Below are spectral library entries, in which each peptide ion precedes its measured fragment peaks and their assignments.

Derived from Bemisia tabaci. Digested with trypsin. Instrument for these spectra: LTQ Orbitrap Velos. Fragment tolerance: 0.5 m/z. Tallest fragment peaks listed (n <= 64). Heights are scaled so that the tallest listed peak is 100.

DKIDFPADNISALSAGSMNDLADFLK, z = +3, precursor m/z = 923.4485
mz[492.41] = 14
mz[522.36] = 23 y4
mz[593.41] = 20 y5
mz[619.31] = 17 b5
mz[706.38] = 23 y6
mz[734.40] = 13
mz[735.46] = 15 b14-H2O²⁺
mz[744.34] = 15 b14²⁺
mz[756.97] = 15
mz[771.08] = 48
mz[780.11] = 40 b15²⁺
mz[808.35] = 24 b16²⁺
mz[809.13] = 16
mz[821.53] = 17 y7
mz[831.47] = 32
mz[834.18] = 18
mz[835.43] = 27
mz[837.67] = 35
mz[843.01] = 23 b17-H2O²⁺
mz[851.77] = 16 b17²⁺
mz[852.51] = 27
mz[873.96] = 25
mz[885.70] = 15
mz[894.58] = 13
mz[902.44] = 14 b8
mz[903.25] = 15
mz[905.56] = 19
mz[908.10] = 22
mz[909.08] = 34
mz[911.55] = 51
mz[913.98] = 29
mz[935.35] = 52 y8
mz[936.42] = 25 y8 13C
mz[960.53] = 16
mz[994.51] = 14
mz[1032.51] = 13
mz[1066.49] = 54 y9
mz[1067.43] = 20 y9 13C
mz[1075.45] = 33 y21²⁺
mz[1088.69] = 23 b21²⁺
mz[1116.37] = 15
mz[1123.74] = 14
mz[1124.38] = 18 b22²⁺
mz[1125.08] = 18
mz[1148.59] = 26
mz[1149.54] = 27
mz[1153.38] = 41 y10
mz[1154.42] = 24 y10 13C
mz[1162.50] = 15
mz[1181.56] = 36 b23²⁺
mz[1192.46] = 16 y11-H2O
mz[1193.39] = 17 y11-NH3
mz[1210.45] = 100 y11
mz[1211.51] = 46 y11 13C
mz[1248.56] = 13
mz[1254.75] = 15
mz[1255.59] = 34
mz[1281.52] = 19 y12
mz[1282.49] = 14 y12 13C
mz[1311.24] = 31
mz[1312.18] = 66
mz[1368.40] = 24 y13
mz[1376.63] = 15
mz[1377.59] = 13
Confidence in the match: near certain

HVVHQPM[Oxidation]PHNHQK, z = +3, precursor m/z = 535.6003
mz[209.12] = 6 a2
mz[237.19] = 12 b2 or b4²⁺
mz[281.24] = 40
mz[299.17] = 15
mz[301.32] = 9 b5²⁺
mz[364.49] = 5
mz[391.58] = 4
mz[415.25] = 9
mz[421.26] = 4
mz[423.53] = 18 b7²⁺
mz[461.53] = 5
mz[462.38] = 4
mz[469.04] = 6
mz[470.54] = 7
mz[471.62] = 15 b8²⁺
mz[472.37] = 7
mz[473.34] = 10 b4
mz[477.70] = 6
mz[478.80] = 6
mz[484.46] = 4
mz[486.29] = 6
mz[487.16] = 14 b12³⁺
mz[490.15] = 5
mz[491.16] = 4
mz[492.49] = 12
mz[493.47] = 9
mz[494.38] = 11
mz[500.19] = 8
mz[502.98] = 93 y8²⁺
mz[503.70] = 6
mz[505.33] = 4
mz[508.70] = 33
mz[514.38] = 100
mz[517.11] = 10
mz[518.14] = 25
mz[519.06] = 51
mz[520.12] = 6
mz[522.86] = 5
mz[523.83] = 41
mz[524.67] = 9
mz[526.04] = 44 y4
mz[526.84] = 30
mz[528.77] = 10
mz[557.89] = 12
mz[558.76] = 5
mz[601.23] = 11 b5
mz[635.38] = 10 y10²⁺
mz[653.05] = 12
mz[665.73] = 11 b11²⁺
mz[666.44] = 11
mz[676.41] = 26
mz[684.97] = 53 y11²⁺
mz[698.20] = 5 b6
mz[721.20] = 4
mz[725.60] = 5
mz[729.93] = 17 b12²⁺
mz[730.80] = 5
mz[734.54] = 11 y12²⁺
mz[738.65] = 6
mz[739.35] = 6
mz[743.36] = 5 y6-NH3
mz[760.39] = 15 y6
mz[761.42] = 5 y6 13C
mz[1004.34] = 5 y8
Confidence in the match: near certain

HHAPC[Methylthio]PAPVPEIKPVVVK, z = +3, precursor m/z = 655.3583
mz[258.28] = 4
mz[275.30] = 10 b2
mz[328.44] = 15
mz[345.40] = 3
mz[346.45] = 5
mz[380.83] = 7 b7²⁺
mz[381.51] = 2
mz[429.27] = 18 b8²⁺
mz[429.87] = 11
mz[464.95] = 5
mz[478.76] = 10 b9²⁺
mz[479.40] = 5
mz[486.74] = 2
mz[504.92] = 80 y9²⁺
mz[505.77] = 6
mz[526.97] = 2
mz[541.30] = 4 y5
mz[560.35] = 2
mz[592.17] = 7 b5
mz[601.96] = 2
mz[602.82] = 16 y11²⁺
mz[603.45] = 13
mz[609.85] = 43 y17³⁺
mz[611.07] = 3
mz[622.45] = 6
mz[623.14] = 6
mz[638.44] = 2 y12²⁺
mz[643.96] = 26
mz[646.17] = 5
mz[646.87] = 5
mz[669.43] = 3 y6
mz[686.86] = 4 y13²⁺
mz[687.50] = 5
mz[701.12] = 2
mz[738.58] = 3
mz[742.30] = 3 b7-H2O
mz[750.56] = 3
mz[760.34] = 30 b7
mz[761.36] = 13
mz[762.36] = 3
mz[781.80] = 2
mz[782.55] = 5 y7
mz[794.86] = 2
mz[810.10] = 62 y15²⁺
mz[810.90] = 17
mz[819.15] = 2
mz[845.60] = 100 y16²⁺
mz[846.34] = 13
mz[859.99] = 7 b16²⁺
mz[906.16] = 2
mz[909.64] = 10 b17²⁺
mz[914.21] = 5 y17²⁺
mz[917.65] = 2
mz[918.68] = 2
mz[928.48] = 2
mz[956.32] = 25 b9
mz[957.29] = 12 b9 13C
mz[1008.48] = 40 y9
mz[1009.50] = 20 y9 13C
mz[1010.60] = 3
mz[1107.61] = 3 y10
mz[1108.71] = 2 y10 13C
mz[1204.66] = 3 y11
mz[1205.72] = 3
Confidence in the match: near certain

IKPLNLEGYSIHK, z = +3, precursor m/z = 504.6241
mz[197.23] = 1
mz[242.23] = 3 b2
mz[353.15] = 1
mz[467.21] = 2
mz[474.06] = 1
mz[484.31] = 1
mz[567.30] = 1
mz[627.03] = 4 y11-H2O²⁺
mz[636.02] = 100 y11²⁺
mz[636.78] = 8
mz[683.58] = 1
mz[700.19] = 2
mz[704.38] = 4 y6
mz[705.41] = 1 y6 13C
Confidence in the match: near certain